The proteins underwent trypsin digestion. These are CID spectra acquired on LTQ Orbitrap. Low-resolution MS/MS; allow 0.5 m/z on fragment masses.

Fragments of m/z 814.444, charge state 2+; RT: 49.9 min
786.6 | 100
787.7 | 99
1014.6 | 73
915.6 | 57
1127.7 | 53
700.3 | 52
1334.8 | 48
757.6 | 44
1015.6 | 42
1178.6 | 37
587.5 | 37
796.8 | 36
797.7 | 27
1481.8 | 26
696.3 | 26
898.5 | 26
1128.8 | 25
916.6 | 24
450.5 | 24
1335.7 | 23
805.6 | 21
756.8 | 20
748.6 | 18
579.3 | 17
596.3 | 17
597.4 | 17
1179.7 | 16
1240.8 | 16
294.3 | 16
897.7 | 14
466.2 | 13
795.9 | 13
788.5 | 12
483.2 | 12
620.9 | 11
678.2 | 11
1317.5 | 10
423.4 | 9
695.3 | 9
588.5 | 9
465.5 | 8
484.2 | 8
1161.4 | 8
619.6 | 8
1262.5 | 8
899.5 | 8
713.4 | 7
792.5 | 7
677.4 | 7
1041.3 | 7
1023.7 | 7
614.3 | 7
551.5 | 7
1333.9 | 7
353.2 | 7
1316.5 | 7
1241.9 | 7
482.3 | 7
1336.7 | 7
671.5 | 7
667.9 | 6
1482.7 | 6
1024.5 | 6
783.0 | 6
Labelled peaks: 294.3 is y2 +FK; 450.5 is y4 +GV; 587.5 is y5 +H; 915.6 is y8 +QSL; 1014.6 is y9 +V; 1127.7 is y10 +L; 1240.8 is y11 +L; 620.9 is y11^2+; 671.5 is y12^2+ +T; 757.6 is y14^2+ +N[+0.9840]G; 614.3 is b6; 713.4 is b7 +V; 1178.6 is b11; 1334.8 is b13 +GV; 667.9 is b13^2+; 1481.8 is b14 +F; 898.5 is y8-NH3; 748.6 is y14-H2O^2+; 483.2 is b5-H2O; 596.3 is b6-H2O; 695.3 is b7-H2O; 696.3 is b7-NH3; 1023.7 is b10-H2O; 700.3 is y6 or y13^2+; 805.6 is precursor-H2O^2+; 588.5 is y5 13C; 899.5 is y8-NH3 13C; 916.6 is y8 13C; 1015.6 is y9 13C; 1128.8 is y10 13C; 1179.7 is b11 13C; 1241.9 is y11 13C; 1335.7 is b13 13C; 1482.7 is b14 13C
Candidate: NN[+0.9840]GTLLVQSLHGVFK
Estimated confidence: 80%
Not ruled out: N[+0.9840]NGTLLVQSLHGVFK (20%)
The peaks do not settle the modification site.
Neutral mass: 1626.873 Da